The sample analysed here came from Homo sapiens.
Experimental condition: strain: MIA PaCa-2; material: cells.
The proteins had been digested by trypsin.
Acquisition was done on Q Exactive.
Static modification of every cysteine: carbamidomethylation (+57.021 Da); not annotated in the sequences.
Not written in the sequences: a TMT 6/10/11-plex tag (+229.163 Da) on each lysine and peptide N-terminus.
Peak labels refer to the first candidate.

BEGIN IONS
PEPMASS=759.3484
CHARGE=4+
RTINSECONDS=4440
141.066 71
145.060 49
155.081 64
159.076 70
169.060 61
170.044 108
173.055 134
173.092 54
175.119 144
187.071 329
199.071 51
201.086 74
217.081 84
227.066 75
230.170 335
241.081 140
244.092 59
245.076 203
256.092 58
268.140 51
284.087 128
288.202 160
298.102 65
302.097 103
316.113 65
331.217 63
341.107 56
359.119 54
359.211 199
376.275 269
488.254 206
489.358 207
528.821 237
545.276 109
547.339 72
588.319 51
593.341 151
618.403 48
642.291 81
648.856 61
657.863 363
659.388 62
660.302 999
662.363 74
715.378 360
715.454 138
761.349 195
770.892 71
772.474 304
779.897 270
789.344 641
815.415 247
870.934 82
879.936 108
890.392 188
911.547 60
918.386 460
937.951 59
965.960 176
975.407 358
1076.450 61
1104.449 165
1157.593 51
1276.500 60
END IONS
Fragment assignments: {"145.060": "internal GD-28", "155.081": "internal GP", "159.076": "internal EG-28", "169.060": "internal EG-18", "173.055": "internal GD", "173.092": "internal EA-28", "187.071": "internal EG", "201.086": "internal EA", "217.081": "internal DE-28", "227.066": "internal DE-18", "230.170": "intact tag", "244.092": "internal GEG", "245.076": "internal DE", "284.087": "internal EGD-18", "298.102": "internal EEG-18", "302.097": "internal EGD", "316.113": "internal EEG", "331.217": "a1", "359.119": "internal GEGD", "359.211": "b1", "376.275": "y1", "488.254": "b2", "489.358": "y2", "528.821": "y7^2", "545.276": "b3", "593.341": "y8^2", "618.403": "y3", "642.291": "b4-18", "648.856": "y9-18^2", "657.863": "y9^2", "660.302": "b4", "715.378": "y10^2", "715.454": "y4", "761.349": "a5", "770.892": "y11-18^2", "772.474": "y5", "779.897": "y11^2", "789.344": "b5", "815.415": "y12^2", "870.934": "y13-18^2", "879.936": "y13^2", "890.392": "a6", "911.547": "y6-17", "918.386": "b6", "965.960": "y15^2", "975.407": "b7", "1076.450": "a8", "1104.449": "b8", "1276.500": "b10"}
Peptide call: EEGDEEGEGDEAEDEEQRGPELK
Conf.: very high, 99%
Modified residues: only the fixed ones
Chemical formula: C117[13C]8H194N30[15N]2O55
Backbone bonds with an ion: 20 of 22
Taxon: Homo sapiens
Precursor neutral mass: 3033.364 Da
Order taken from the database: G9-D10, Q17-R18